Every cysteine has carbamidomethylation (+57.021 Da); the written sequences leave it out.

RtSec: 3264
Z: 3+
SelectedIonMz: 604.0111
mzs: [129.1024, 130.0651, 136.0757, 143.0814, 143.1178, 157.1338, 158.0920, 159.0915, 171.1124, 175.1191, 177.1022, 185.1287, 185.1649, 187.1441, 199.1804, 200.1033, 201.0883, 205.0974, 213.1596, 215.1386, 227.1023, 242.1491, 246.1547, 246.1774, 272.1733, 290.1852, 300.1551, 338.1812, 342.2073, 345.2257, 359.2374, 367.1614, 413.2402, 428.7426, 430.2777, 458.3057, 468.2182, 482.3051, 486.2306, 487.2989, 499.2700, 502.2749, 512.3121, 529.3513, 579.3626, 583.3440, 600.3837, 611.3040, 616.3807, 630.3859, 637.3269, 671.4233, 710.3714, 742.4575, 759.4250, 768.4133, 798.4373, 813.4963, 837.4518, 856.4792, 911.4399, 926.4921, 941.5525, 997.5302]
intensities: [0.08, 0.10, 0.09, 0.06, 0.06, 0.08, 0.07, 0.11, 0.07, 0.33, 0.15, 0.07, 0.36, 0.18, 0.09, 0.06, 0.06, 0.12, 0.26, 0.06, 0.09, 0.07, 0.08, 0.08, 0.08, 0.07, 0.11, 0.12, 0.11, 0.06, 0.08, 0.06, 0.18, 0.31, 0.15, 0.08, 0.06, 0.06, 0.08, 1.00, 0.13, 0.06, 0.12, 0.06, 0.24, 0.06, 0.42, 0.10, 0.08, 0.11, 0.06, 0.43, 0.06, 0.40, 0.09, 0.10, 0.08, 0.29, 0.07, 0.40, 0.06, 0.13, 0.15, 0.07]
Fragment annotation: 175.1191 y1 +R, 246.1547 y2 +A, 359.2374 y3 +L, 430.2777 y4 +A, 487.2989 y5 +G, 600.3837 y6 +L, 671.4233 y7 +A, 742.4575 y8 +A, 813.4963 y9 +A, 941.5525 y11 +GA, 213.1596 b2 +LV, 342.2073 b3 +E, 413.2402 b4 +A, 512.3121 b5 +V, 583.3440 b6 +A, 798.4373 b9 +TGG, 926.4921 b11 +AG, 997.5302 b12 +A, 158.0920 y1-NH3, 185.1649 a2, 143.0814 int(AA), 143.1178 int(AV-CO), 157.1338 int(AL-CO), 171.1124 int(AV), 185.1287 int(AL), 200.1033 int(AGA), 201.0883 int(EA), 242.1491 int(AVA), 300.1551 int(VEA)
Peptide: LVEAVATGGAGAAAALGALAR (confidence 0.99)
Modified residues: none; Chemical formula: C78H136N24O25; Share of listed intensity explained: 59%; Bond coverage: 17 of 20; Protein's organism: Frankia alni; Order not shown by the fragments: L1-V2, T7-G9

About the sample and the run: The sample was sourced from Frankia alni ACN14a. Sample conditions: strain: ACN14a. Proteolysis: trypsin. Instrument for these spectra: Q Exactive.